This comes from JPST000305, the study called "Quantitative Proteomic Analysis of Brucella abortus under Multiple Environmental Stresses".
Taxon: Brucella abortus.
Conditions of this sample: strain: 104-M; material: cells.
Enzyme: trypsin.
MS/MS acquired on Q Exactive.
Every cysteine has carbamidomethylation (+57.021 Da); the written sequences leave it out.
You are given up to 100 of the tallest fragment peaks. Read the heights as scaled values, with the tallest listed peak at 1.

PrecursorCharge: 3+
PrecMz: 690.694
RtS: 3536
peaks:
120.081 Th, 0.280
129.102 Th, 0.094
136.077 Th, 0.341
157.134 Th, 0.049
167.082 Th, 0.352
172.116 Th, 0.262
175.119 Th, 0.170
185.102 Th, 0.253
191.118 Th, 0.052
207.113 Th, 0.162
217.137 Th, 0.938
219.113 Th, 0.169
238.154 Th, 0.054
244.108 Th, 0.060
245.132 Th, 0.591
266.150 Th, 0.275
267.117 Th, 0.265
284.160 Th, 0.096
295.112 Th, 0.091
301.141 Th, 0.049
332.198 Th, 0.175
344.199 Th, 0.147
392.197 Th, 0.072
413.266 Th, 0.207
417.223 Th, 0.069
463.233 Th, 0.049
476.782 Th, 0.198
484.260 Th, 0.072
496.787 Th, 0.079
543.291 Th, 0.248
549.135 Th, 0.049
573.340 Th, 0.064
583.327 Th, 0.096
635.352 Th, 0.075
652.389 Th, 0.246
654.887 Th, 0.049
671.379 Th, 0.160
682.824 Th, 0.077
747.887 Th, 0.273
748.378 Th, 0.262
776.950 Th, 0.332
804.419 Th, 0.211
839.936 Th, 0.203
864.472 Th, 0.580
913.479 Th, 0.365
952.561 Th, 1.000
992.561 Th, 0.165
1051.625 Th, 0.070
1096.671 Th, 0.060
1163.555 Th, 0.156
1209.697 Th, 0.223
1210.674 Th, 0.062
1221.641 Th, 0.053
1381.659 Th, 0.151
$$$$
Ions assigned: imm(F) 120.081 | y1 175.119 | internal FA-CO 191.118 | a2 217.137 | internal FA 219.113 | b2 245.132 | internal LFA 332.198 | b3 392.197 | b4 463.233 | y8²⁺ 496.787 | y5-NH3 635.352 | y5 652.389 | y11-NH3²⁺ 682.824 | y12²⁺ 747.887 | y13²⁺ 804.419 | y14²⁺ 839.936 | y7 864.472 | y15²⁺ 913.479 | y8 992.561 | y10 1221.641 | y11 1381.659
Best candidate: MLFALLCNDKPDHLQVR
Estimated confidence: 99%
Lower-ranked matches: nothing close
Chemical formula: C91H148N26O25S2 | Monoisotopic mass: 2069.0550 Da | Share of listed intensity explained: 46% | Cleavages seen: 10 of 16 | Observed mass: 2069.060 Da